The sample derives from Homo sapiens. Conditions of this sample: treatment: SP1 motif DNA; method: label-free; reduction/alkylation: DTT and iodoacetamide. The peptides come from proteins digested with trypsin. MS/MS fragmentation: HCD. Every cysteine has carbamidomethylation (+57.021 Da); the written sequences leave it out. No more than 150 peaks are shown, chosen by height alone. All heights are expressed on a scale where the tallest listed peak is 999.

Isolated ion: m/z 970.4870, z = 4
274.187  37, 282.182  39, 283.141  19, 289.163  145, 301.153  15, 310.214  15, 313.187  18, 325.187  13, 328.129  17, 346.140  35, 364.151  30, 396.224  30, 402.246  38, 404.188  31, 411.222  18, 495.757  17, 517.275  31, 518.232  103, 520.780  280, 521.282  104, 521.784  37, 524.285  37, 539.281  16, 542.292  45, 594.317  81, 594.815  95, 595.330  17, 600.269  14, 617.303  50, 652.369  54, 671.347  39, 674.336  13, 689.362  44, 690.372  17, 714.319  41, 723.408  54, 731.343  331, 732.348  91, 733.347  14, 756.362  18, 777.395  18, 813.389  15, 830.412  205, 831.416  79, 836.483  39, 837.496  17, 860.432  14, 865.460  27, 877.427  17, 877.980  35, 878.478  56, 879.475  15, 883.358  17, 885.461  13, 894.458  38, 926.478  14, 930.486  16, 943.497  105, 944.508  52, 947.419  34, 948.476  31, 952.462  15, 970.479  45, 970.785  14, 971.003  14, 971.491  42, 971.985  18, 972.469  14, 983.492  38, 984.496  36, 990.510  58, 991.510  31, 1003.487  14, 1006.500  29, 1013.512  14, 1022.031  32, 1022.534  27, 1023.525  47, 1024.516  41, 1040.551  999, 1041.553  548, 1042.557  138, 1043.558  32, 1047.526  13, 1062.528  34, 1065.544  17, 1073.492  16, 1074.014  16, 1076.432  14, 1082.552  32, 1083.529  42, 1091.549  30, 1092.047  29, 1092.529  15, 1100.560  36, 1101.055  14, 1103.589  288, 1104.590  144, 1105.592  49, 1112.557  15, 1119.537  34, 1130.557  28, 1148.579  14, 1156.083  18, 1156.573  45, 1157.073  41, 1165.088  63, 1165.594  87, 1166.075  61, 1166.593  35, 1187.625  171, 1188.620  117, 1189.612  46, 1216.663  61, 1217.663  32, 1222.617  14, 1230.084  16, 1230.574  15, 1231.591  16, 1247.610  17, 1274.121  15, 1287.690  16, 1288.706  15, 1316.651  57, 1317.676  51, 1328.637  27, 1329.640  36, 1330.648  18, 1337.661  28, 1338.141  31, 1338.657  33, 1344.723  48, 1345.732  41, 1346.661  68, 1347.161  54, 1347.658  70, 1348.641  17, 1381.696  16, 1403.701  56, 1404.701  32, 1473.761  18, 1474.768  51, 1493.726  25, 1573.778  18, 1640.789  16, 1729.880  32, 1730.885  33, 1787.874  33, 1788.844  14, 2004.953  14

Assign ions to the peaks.
* 289.163 = y2 +NR
* 404.188 = y3 +D
* 518.232 = y4 +N
* 617.303 = y5 +V
* 731.343 = y6 +N
* 830.412 = y7 +V
* 943.497 = y8 +L
* 1040.551 = y9 +P
* 520.780 = y9^2
* 1187.625 = y10 +F
* 594.317 = y10^2
* 1316.651 = y11 +E
* 1403.701 = y12 +S
* 313.187 = b4
* 542.292 = b6 +TQ
* 689.362 = b7 +F
* 877.427 = b9 +ST
* 948.476 = b10 +A
* 1062.528 = b11 +N
* 1119.537 = b12 +G
* 1247.610 = b13 +Q
* 1346.661 = b14 +V
* 1573.778 = b16 +NL
* 1729.880 = b17 +R
* 865.460 = b17^2
* 1100.560 = b23^2
* 1165.088 = b24^2 +E
* 600.269 = y5-NH3
* 714.319 = y6-NH3
* 813.389 = y7-NH3
* 926.478 = y8-NH3
* 1023.525 = y9-NH3
* 396.224 = b5-H2O
* 524.285 = b6-H2O
* 671.347 = b7-H2O
* 860.432 = b9-NH3
* 930.486 = b10-H2O
* 1328.637 = b14-H2O
* 1329.640 = b14-NH3
* 885.461 = b18-NH3^2
* 1091.549 = b23-H2O^2
* 1156.083 = b24-H2O^2
* 1156.573 = b24-NH3^2
* 1230.084 = b25-NH3^2
* 1337.661 = b27-H2O^2
* 1338.141 = b27-NH3^2
* 970.479 = precursor^4
* 283.141 = int(ATQ-H2O)
* 301.153 = int(ATQ)
* 310.214 = int(PLV)
* 346.140 = int(EFS-H2O)
* 364.151 = int(EFS)
* 521.282 = y9^2+i
* 521.784 = y9^2+2i
* 594.815 = y10^2+i
* 732.348 = y6+i
* 733.347 = y6+2i
* 831.416 = y7+i
* 944.508 = y8+i
* 1041.553 = y9+i
* 1042.557 = y9+2i
* 1043.558 = y9+3i
* 1092.047 = b23-H2O^2+i
* 1101.055 = b23^2+i
* 1157.073 = b24-NH3^2+i
* 1165.594 = b24^2+i
* 1188.620 = y10+i
* 1330.648 = b14-NH3+i
* 1347.658 = b14+i
* 1404.701 = y12+i
* 1730.885 = b17+i

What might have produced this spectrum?
AGIATQFSTANGQVNLRGPGTSAEFSEFPLVNVNDNR (confident, 99%)

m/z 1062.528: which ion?
Peak at m/z 1062.528, assigned b11: the first 11 residues (AGIATQFSTAN), charge 1+.